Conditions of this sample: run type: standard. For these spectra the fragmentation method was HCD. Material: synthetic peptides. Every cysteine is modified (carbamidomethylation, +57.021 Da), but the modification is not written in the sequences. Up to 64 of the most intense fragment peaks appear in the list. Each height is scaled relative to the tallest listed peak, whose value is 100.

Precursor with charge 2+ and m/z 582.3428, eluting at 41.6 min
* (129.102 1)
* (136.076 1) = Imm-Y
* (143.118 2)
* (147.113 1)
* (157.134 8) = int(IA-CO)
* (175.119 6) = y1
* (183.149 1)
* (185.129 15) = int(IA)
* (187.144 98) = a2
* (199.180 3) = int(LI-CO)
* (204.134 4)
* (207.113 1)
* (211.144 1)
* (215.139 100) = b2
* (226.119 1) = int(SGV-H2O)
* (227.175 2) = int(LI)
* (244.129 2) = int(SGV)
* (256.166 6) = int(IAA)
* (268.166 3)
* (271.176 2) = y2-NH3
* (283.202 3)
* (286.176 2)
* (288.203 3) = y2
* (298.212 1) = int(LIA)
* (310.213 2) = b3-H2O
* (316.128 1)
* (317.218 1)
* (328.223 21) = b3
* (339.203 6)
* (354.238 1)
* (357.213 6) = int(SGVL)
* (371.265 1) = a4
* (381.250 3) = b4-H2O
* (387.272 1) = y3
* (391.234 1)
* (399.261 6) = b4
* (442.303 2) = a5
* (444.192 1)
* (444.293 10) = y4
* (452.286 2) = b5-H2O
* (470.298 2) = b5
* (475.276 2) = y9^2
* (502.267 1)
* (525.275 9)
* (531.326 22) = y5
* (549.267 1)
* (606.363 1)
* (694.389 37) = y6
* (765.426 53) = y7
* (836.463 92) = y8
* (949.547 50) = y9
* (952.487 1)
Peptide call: TLIAAYSGVLR (prob. 99%)
PTMs: none
Chemical formula: C53H90N14O15
Share of listed intensity explained: 93%
Order not fixed by the main ion series: T1-L2